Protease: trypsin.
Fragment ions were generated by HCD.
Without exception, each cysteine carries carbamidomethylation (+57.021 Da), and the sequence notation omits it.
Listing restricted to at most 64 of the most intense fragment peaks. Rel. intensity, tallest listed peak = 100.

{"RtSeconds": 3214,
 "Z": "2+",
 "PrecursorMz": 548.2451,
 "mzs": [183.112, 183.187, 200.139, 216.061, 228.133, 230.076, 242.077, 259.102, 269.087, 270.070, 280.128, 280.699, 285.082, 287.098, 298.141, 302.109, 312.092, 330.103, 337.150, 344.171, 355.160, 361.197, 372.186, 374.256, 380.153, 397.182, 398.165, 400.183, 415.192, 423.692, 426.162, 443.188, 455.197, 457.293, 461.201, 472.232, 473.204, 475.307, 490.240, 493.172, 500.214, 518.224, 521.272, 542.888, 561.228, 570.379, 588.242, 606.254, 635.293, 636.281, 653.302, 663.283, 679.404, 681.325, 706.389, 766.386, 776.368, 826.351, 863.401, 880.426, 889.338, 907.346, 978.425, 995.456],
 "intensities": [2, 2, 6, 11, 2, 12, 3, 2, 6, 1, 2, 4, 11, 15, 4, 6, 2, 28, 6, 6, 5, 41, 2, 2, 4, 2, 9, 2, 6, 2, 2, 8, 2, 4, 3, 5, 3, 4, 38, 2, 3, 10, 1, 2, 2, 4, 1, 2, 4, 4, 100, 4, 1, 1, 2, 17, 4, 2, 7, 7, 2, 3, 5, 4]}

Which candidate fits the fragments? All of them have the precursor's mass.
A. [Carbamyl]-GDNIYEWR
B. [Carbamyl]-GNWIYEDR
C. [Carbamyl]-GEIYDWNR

Chosen: A ([Carbamyl]-GDNIYEWR).

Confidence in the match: firm
Assigned peaks: 653.302 [y4], 361.197 [y2], 490.240 [y3], 330.103 [b3], 766.386 [y5], 230.076 [internal-DN], 216.061 [b2], 443.188 [b4], 880.426 [y6], 863.401 [y6-NH3], 200.139 [internal-NI-CO], 344.171 [y2-NH3], 302.109 [a3], 415.192 [a4], 472.232 [y3-H2O], 978.425 [y7-NH3], 636.281 [y4-NH3], 995.456 [y7], 635.293 [y4-H2O], 312.092 [b3-H2O], 606.254 [b5], 228.133 [internal-NI], 426.162 [b4-NH3], 588.242 [b5-H2O]